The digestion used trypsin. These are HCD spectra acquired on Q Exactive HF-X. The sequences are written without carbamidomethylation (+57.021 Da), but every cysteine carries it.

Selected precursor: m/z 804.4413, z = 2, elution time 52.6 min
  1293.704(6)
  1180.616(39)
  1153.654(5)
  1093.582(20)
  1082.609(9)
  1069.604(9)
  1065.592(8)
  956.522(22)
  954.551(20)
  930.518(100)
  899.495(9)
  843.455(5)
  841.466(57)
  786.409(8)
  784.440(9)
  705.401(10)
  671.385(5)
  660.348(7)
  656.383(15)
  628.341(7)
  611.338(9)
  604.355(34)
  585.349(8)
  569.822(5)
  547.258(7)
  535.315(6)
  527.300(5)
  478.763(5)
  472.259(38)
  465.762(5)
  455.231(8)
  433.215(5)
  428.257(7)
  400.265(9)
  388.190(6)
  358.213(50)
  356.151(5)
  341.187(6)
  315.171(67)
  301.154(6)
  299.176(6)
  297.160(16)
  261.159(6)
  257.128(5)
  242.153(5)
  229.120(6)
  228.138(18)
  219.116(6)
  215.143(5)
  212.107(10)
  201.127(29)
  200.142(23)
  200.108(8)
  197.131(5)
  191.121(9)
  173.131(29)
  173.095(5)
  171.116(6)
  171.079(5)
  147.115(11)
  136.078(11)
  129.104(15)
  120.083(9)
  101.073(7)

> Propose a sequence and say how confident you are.
1. SINISYPQTPFGGVK (almost certain)

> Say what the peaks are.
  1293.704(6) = y12
  1180.616(39) = y11
  1153.654(5) = ?
  1093.582(20) = y10
  1082.609(9) = ?
  1069.604(9) = ?
  1065.592(8) = ?
  956.522(22) = ?
  954.551(20) = ?
  930.518(100) = y9
  899.495(9) = ?
  843.455(5) = ?
  841.466(57) = ?
  786.409(8) = ?
  784.440(9) = ?
  705.401(10) = y7
  671.385(5) = ?
  660.348(7) = b6-18
  656.383(15) = ?
  628.341(7) = ?
  611.338(9) = ?
  604.355(34) = y6
  585.349(8) = ?
  569.822(5) = ?
  547.258(7) = ?
  535.315(6) = ?
  527.300(5) = ?
  478.763(5) = ?
  472.259(38) = ?
  465.762(5) = y9^2
  455.231(8) = ?
  433.215(5) = ?
  428.257(7) = b4
  400.265(9) = a4
  388.190(6) = ?
  358.213(50) = ?
  356.151(5) = ?
  341.187(6) = ?
  315.171(67) = b3
  301.154(6) = ?
  299.176(6) = ?
  297.160(16) = b3-18
  261.159(6) = ?
  257.128(5) = ?
  242.153(5) = ?
  229.120(6) = ?
  228.138(18) = int. IN
  219.116(6) = ?
  215.143(5) = ?
  212.107(10) = ?
  201.127(29) = b2
  200.142(23) = int. IN-28
  200.108(8) = ?
  197.131(5) = ?
  191.121(9) = ?
  173.131(29) = a2
  173.095(5) = ?
  171.116(6) = ?
  171.079(5) = ?
  147.115(11) = y1
  136.078(11) = imm. Y
  129.104(15) = y1-18
  120.083(9) = imm. F
  101.073(7) = imm. Q